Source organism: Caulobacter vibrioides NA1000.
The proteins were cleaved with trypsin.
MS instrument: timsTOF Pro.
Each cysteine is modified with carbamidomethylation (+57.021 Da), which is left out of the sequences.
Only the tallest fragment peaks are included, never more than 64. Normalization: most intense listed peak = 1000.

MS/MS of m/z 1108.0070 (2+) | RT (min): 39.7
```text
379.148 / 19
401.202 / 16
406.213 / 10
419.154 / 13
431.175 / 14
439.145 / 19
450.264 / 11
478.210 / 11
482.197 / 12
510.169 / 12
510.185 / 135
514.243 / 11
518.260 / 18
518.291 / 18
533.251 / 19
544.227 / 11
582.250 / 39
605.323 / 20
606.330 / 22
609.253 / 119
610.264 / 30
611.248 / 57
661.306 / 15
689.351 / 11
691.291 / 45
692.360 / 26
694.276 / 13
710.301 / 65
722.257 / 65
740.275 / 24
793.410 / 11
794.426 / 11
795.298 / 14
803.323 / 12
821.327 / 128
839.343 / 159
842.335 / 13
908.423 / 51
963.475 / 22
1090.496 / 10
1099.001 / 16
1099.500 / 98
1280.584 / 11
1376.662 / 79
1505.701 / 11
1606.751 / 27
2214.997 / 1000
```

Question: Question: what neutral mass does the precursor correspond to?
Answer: 2213.999 Da, where the mass equals 2 times (m/z − 1.00728).

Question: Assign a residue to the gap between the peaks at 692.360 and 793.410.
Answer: Gap: 101.050 | Match: threonine (T) | Residue mass: 101.048

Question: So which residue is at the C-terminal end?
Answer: R, that is, arginine.

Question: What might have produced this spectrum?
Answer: MCFAVTEPNSGLDTSSLETR
Probability correct: 99%
Competing matches: none in contention

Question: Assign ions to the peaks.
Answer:
m/z 401.202: int AVTE
m/z 439.145: b3
m/z 478.210: int CFAV
m/z 510.185: b4
m/z 518.291: y4
m/z 605.323: y5
m/z 609.253: b5
m/z 692.360: y6
m/z 710.301: b6
m/z 793.410: y7
m/z 821.327: b7-H2O
m/z 839.343: b7
m/z 908.423: y8
m/z 1099.001: parent-H2O++
m/z 1099.500: parent-NH3++
m/z 1376.662: y13
m/z 1505.701: y14
m/z 1606.751: y15
m/z 2214.997: parent

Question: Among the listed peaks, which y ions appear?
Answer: y4, y5, y6, y7, y8, y13, y14 and y15.

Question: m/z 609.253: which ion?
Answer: m/z 609.253 corresponds to b5, i.e. the first 5 residues (MCFAV), charge 1+.

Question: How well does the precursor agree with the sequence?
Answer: Since the calculated m/z is 1108.0039, the error works out to +2.8 ppm.

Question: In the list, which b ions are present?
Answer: b3, b4, b5, b6 and b7.